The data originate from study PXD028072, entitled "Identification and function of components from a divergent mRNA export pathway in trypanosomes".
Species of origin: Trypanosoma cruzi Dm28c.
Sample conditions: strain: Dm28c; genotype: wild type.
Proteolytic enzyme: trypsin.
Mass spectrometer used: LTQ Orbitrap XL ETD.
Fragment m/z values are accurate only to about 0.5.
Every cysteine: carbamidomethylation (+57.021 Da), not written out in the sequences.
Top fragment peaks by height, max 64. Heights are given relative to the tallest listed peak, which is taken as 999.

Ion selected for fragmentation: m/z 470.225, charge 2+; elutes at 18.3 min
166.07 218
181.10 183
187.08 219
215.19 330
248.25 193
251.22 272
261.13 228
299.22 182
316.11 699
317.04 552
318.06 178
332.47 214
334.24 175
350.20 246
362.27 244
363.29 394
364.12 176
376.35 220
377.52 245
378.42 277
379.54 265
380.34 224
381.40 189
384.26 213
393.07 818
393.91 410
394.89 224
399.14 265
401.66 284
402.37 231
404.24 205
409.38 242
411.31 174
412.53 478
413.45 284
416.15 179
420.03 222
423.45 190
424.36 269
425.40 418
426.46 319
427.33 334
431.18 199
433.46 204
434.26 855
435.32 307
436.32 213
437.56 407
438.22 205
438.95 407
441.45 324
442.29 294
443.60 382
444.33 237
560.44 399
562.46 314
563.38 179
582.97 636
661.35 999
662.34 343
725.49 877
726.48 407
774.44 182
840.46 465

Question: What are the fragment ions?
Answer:
mz,ion
248.25,y2
434.26,y4
562.46,y5
725.49,y6
363.29,y6(2+)
840.46,y7
215.19,b2
350.20,a3
435.32,y4 13C
726.48,y6 13C

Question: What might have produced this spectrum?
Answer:
* VDYQGETK: almost certain, 99%